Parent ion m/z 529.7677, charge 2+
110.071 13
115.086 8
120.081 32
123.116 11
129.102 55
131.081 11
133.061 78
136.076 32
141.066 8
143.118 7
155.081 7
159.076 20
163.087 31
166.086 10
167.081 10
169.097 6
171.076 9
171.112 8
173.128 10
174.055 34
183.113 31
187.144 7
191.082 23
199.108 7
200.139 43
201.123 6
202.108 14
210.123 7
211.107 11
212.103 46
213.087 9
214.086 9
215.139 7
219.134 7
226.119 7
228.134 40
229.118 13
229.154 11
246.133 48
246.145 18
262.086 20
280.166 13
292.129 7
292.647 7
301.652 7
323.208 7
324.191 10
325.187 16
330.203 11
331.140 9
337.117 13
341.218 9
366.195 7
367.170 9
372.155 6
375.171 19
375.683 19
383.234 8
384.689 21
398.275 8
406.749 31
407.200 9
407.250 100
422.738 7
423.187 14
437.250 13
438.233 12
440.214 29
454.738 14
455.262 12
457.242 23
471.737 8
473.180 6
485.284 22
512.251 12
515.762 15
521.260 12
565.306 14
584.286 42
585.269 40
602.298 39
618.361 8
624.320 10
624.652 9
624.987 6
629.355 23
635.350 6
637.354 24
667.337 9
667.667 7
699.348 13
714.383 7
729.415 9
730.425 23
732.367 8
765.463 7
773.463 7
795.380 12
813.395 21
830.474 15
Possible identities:
1) QVLNM(ox)PNLN [very high, 99%]
Modifications: oxidation on M5
Chemical formula: C44H75N13O15S
Calculated monoisotopic mass: 1057.5226 Da
Intensity explained: 33%
Cleavages seen: 7 of 8
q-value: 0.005
Source protein: Immunoglobulin G-binding protein A (spa, P38507)
Neutral mass: 1057.521 Da
Stretches of unproven order: Q1-V2
Ions assigned:
mz,ion
133.06,y1
200.14,a2
210.12,b2-H2O
211.11,b2-NH3
228.13,b2
229.12,y2-NH3
246.15,y2
323.21,b3-H2O
324.19,b3-NH3
325.19,internal PNL
341.22,b3
375.17,internal LNM(ox)
437.25,b4-H2O
438.23,b4-NH3
440.21,y4-NH3
455.26,b4
457.24,y4
473.18,internal NM(ox)PN
521.26,p-NH3 2+
584.29,b5-H2O
585.27,b5-NH3
602.30,b5
635.35,b6-CH4SO
699.35,b6
795.38,b7-H2O
813.40,b7

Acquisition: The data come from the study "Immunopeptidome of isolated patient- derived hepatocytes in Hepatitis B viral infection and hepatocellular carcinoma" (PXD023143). Derived from Homo sapiens. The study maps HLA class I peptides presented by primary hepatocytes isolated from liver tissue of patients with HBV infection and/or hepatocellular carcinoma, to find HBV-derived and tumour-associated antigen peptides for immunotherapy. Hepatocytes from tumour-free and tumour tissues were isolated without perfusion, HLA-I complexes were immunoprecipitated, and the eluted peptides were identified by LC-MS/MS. Sample conditions: extract: HLA-I bound peptides (immunoprecipitation). The analysis was done without digesting the sample with a protease. Note that the data were acquired on Orbitrap Fusion Lumos with HCD fragmentation.